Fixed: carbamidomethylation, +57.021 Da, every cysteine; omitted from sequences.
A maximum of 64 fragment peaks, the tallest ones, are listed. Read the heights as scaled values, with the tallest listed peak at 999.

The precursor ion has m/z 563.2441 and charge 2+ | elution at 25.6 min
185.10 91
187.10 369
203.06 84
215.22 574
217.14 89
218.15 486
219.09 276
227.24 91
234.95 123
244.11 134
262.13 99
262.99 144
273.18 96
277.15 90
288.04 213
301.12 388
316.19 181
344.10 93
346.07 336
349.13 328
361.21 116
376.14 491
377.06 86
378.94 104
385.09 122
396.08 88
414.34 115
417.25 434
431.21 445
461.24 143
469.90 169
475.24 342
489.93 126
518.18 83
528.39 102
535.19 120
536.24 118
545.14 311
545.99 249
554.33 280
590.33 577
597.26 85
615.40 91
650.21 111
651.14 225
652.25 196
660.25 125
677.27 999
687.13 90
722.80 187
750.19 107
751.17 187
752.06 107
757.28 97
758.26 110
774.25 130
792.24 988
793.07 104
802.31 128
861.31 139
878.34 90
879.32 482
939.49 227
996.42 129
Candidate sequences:
1. EGFDSDVNSR | 99%
Theoretical neutral mass: 1124.4734 Da
Matched intensity: 44%
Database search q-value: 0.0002
Protein's organism: Mus musculus
Precursor neutral mass: 1124.474 Da
Order taken from the database: S9-R10
Identified fragments: 187.10: b2 | 244.11: y2-H2O | 262.13: y2 | 316.19: b3-H2O | 376.14: y3 | 377.06: y3 isotope | 431.21: b4-H2O | 475.24: y4 | 518.18: b5-H2O | 554.33: p-H2O++ | 590.33: y5 | 651.14: b6 | 660.25: y6-NH3 | 677.27: y6 | 750.19: b7 | 774.25: y7-H2O | 792.24: y7 | 793.07: y7 isotope | 939.49: y8 | 996.42: y9

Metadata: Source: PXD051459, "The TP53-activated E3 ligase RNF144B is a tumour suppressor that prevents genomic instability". Species: Mus musculus. Enzyme used for proteolysis: trypsin. Tandem mass spectra were obtained on Orbitrap Eclipse by means of HCD fragmentation. Fragment m/z values are accurate only to about 0.5.